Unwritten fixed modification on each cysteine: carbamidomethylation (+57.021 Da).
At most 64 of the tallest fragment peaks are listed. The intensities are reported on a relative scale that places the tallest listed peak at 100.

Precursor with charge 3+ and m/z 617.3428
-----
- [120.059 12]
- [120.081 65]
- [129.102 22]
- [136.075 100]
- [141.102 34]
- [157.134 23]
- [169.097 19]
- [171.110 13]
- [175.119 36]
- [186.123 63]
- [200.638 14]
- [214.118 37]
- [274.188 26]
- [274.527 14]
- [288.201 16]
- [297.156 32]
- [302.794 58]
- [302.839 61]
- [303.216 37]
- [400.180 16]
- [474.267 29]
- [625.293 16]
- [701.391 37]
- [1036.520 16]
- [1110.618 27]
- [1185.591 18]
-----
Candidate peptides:
- NVADIAGVPAQINIAEVR (confidence 0.90)
Modified residues: none
Molecular formula: C80H136N24O26
Calculated monoisotopic mass: 1849.0058 Da
Precursor error: +0.4 ppm
Share of listed intensity explained: 36%
Cleavages seen: 7 of 17
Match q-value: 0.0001
Species: Proteus mirabilis
Observed mass: 1849.007 Da
Peak annotations:
- y1, 175.119
- y2, 274.188
- y4, 474.267
- y6, 701.391
- y10, 1110.618
- b2, 214.118
- b4, 400.180
- a2, 186.123
- internal PAQ, 297.156

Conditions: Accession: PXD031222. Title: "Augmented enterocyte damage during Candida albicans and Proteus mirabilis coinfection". Organisms in this study: Candida albicans and Proteus mirabilis HI4320. Conditions of this sample: strain: HI4320; medium: KBM cell culture medium; treatment: none (unconditioned medium); time: 5 h. The digest was prepared with trypsin. MS used: Q Exactive HF.